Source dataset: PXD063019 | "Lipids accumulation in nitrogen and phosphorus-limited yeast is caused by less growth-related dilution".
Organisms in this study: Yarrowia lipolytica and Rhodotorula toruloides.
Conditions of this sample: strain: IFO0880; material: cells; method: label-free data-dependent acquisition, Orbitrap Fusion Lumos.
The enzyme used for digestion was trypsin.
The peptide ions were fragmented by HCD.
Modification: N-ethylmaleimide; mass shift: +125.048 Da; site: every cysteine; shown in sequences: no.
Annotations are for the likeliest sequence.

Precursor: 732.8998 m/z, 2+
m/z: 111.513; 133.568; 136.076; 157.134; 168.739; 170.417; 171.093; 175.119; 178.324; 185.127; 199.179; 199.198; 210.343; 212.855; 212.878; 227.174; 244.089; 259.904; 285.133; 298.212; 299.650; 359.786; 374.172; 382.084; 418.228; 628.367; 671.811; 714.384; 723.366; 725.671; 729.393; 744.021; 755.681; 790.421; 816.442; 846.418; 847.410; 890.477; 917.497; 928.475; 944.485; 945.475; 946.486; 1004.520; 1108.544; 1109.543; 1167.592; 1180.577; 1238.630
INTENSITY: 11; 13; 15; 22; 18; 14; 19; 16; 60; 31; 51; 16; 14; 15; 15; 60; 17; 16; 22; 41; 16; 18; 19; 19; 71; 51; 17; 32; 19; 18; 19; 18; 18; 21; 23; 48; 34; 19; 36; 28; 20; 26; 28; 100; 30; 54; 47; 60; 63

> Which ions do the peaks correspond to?
y(10) (1004.520) | y(4) (418.228) | y(12) (1238.630) | b(2) (227.174) | y(6) (628.367) | a(2) (199.179) | y(11) (1167.592) | b(3) (298.212) | y(9) (917.497) | y(8) (816.442) | immonium Y (136.076)

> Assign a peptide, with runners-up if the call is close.
LLAYSTSTPIPSSK, near certain, 99%

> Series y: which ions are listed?
y4, y6, y8, y9, y10, y11 and y12.

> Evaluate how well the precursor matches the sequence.
m/z calculated: 732.9009. Resulting error: -1.4 ppm.